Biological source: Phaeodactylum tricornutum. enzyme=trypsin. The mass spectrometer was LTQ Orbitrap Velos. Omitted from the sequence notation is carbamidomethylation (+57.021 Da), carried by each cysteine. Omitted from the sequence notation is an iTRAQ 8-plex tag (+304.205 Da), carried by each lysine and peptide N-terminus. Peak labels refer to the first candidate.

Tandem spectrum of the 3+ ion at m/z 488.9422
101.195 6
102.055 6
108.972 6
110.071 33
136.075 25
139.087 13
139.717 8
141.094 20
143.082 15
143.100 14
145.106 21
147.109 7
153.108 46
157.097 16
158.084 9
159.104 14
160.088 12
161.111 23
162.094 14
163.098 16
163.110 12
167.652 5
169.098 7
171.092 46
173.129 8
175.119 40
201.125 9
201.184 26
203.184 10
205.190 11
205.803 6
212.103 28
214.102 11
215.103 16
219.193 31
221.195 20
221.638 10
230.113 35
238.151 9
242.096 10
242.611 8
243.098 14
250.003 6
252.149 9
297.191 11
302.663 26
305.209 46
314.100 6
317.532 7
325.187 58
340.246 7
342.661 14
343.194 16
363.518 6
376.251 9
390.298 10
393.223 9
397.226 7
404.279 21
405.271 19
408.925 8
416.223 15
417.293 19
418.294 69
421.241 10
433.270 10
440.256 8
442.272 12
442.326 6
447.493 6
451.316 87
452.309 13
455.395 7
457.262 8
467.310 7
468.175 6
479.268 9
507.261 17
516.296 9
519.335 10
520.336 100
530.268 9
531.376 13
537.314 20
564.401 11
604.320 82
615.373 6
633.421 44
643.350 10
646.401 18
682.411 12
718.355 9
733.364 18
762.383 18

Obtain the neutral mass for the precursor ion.
1463.805 Da = 3 × (m/z − 1.00728).

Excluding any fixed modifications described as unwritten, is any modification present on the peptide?
Nope.

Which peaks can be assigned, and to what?
175.119 y1 +R
393.223 y3 +AF
507.261 y4 +N
604.320 y5 +P
302.663 y5 2+
718.355 y6 +N
418.294 b1 +L
531.376 b2 +L
646.401 b3 +D
390.298 a1
305.209 tag ion

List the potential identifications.
LLDTNPNAFR 99%

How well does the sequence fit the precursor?
theoretical_mz=488.9419; error=+0.6 ppm.

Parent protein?
magnesium chelatase (CHLH, B5Y3F4), residues 1295 to 1304.

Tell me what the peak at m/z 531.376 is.
The signal at m/z 531.376 corresponds to b2, namely the first 2 residues (LL), charge 1+.

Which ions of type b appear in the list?
b1, b2 and b3.